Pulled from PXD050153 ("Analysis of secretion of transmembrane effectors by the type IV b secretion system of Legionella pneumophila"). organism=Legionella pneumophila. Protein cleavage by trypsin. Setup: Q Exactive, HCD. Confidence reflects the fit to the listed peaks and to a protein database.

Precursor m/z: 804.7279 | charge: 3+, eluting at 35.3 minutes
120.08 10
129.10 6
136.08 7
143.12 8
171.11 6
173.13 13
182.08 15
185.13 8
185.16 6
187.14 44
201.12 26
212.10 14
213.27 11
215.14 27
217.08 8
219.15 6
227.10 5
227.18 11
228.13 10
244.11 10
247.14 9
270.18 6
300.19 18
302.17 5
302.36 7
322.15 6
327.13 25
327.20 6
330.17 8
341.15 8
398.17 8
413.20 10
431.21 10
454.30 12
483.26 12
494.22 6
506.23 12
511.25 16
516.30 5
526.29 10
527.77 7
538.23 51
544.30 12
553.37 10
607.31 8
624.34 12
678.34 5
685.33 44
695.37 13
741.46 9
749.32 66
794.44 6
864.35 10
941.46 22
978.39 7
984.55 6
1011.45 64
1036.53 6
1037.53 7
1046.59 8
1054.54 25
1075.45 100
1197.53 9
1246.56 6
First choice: TLSELPENGIIAVPNDPSNEM[Oxidation]R
Posterior probability: 50%
Alternatives: TLSELPENGLIAVPNDPSNEM[Oxidation]R (confidence 50%)
Matched peaks (top candidate):
1075.45  y9
749.32  y6
1011.45  y9-CH4SO
538.23  y9 2+
187.14  a2
685.33  y6-CH4SO
215.14  b2
201.12  LS internal
1054.54  b10
327.13  PND internal
941.46  b9
511.25  PENGI internal
212.10  PN internal
173.13  LS-CO internal
544.30  b5
624.34  PENGII internal
506.23  y9-CH4SO 2+
227.18  II internal
864.35  y7
413.20  b4-H2O
431.21  b4
526.29  b5-H2O
143.12  GI-CO internal
330.17  LSE internal
185.13  IA internal
341.15  PEN internal
217.08  SE internal
398.17  PENG internal
978.39  y8
1037.53  b10-H2O isotope
171.11  GI internal
1036.53  b10-H2O
322.15  y2
302.17  b3
516.30  a5
227.10  PE internal